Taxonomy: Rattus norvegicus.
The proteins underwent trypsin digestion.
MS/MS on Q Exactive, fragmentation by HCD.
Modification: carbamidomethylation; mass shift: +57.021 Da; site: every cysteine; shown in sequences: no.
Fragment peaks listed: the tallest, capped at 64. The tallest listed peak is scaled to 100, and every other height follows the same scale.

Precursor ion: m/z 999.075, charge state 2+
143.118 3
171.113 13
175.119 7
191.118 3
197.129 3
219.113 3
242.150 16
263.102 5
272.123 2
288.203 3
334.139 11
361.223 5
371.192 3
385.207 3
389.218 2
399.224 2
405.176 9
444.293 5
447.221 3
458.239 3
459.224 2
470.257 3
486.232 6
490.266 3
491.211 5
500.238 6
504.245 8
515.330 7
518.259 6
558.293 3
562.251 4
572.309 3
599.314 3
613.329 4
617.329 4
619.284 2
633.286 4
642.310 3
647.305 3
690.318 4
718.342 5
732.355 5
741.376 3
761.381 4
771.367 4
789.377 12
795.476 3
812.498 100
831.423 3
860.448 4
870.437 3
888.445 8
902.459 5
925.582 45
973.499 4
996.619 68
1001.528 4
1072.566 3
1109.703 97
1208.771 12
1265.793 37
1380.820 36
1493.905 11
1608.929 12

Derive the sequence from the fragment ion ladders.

Precursor neutral mass is 1996.135 Da (m/z 999.075, charge state 2+).

For the y series, read from the C-terminus and start from water plus a proton (19.018):
y1 175.119: +156.101 = R
y2 288.203: +113.084 = L/I
y 444.293: +156.090 = perhaps R, or G + V (order unknown)
y 515.330: +71.037 = A
y 812.498: +297.168 = a stretch that the mass alone does not identify
y 925.582: +113.084 = L/I
y 996.619: +71.037 = A
y 1109.703: +113.084 = L/I
y 1208.771: +99.068 = V
y 1265.793: +57.022 = G
y 1380.820: +115.027 = D
y 1493.905: +113.085 = L/I
y 1608.929: +115.024 = D
Intact peptide (MH+) less the final y ion: 388.21 = a stretch that the mass alone does not identify

b ions in order from the N-terminus, measured from a proton (1.007):
b2 171.113: +170.106 = perhaps A + V, or G + L/I (order unknown)
b3 242.150: +71.037 = A
b4 389.218: +147.068 = F
b5 504.245: +115.027 = D
b6 617.329: +113.084 = L/I
b7 732.355: +115.026 = D
b8 789.377: +57.022 = G
b9 888.445: +99.068 = V
b10 1001.528: +113.083 = L/I
b11 1072.566: +71.038 = A

These steps get as far as [gap 170.106]AFDLDGVLAL[gap 297.168]A[gap 156.090]LR, leaving the gaps open. L is written for L/I.

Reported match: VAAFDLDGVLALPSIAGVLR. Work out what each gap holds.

VA accounts for the 170.106 gap (calc. 170.106).
PSI accounts for the 297.168 gap (calc. 297.169).
GV accounts for the 156.090 gap (calc. 156.090).
Peptide mass: 1996.136 Da (calculated).

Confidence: firm, 99%
What each peak is:
| m/z | ion |
|---|---|
| 143.118 | a_2 |
| 171.113 | b_2 |
| 175.119 | y_1 |
| 191.118 | int AF-28 |
| 219.113 | int AF |
| 242.150 | b_3 |
| 263.102 | int FD |
| 272.123 | int DGV |
| 288.203 | y_2 |
| 334.139 | int AFD |
| 361.223 | a_4 |
| 385.207 | int LDGV |
| 389.218 | b_4 |
| 405.176 | int AAFD |
| 444.293 | y_4 |
| 447.221 | int AFDL |
| 486.232 | b_5-18 |
| 491.211 | int FDLD |
| 504.245 | b_5 |
| 515.330 | y_5 |
| 599.314 | b_6-18 |
| 617.329 | b_6 |
| 732.355 | b_7 |
| 761.381 | a_8 |
| 771.367 | b_8-18 |
| 789.377 | b_8 |
| 795.476 | y_8-17 |
| 812.498 | y_8 |
| 860.448 | a_9 |
| 870.437 | b_9-18 |
| 888.445 | b_9 |
| 925.582 | y_9 |
| 996.619 | y_10 |
| 1001.528 | b_10 |
| 1072.566 | b_11 |
| 1109.703 | y_11 |
| 1208.771 | y_12 |
| 1265.793 | y_13 |
| 1380.820 | y_14 |
| 1493.905 | y_15 |
| 1608.929 | y_16 |